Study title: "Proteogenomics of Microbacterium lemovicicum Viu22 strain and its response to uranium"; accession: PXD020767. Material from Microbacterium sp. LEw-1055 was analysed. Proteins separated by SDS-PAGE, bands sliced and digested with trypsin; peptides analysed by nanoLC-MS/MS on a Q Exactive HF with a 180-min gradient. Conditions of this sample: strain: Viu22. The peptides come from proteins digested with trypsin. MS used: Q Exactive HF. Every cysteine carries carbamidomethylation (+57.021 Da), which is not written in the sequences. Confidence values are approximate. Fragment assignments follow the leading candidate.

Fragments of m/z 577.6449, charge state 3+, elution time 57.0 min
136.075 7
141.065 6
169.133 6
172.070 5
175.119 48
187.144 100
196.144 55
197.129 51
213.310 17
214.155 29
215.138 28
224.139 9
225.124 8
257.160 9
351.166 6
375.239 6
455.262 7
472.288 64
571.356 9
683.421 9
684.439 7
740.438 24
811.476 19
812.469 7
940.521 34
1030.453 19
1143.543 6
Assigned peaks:
175.119,y1 +R
375.239,y3 +TV
472.288,y4 +P
571.356,y5 +V
684.439,y6 +I
257.160,y2-NH3
455.262,y4-NH3
224.139,b2-H2O
225.124,b2-NH3
1030.453,b9-NH3
1143.543,b10-NH3
214.155,a2
136.075,imm. Y
Sequence: QLGNYGREEIVPTVR (prob. 90%)
Modifications: none
Molecular formula: C75H123N23O24
Theoretical neutral mass: 1729.9111 Da
Mass error: +1.0 ppm
Cleavages seen: 5 of 14
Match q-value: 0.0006
Order taken from the database: Q1-E9, T13-V14
Likely co-fragmented peptide: TLEAGPQLVRA (2+, m/z 577.83): b2 215.138, y6 683.421, y7 740.438, y8 811.476, y9 940.521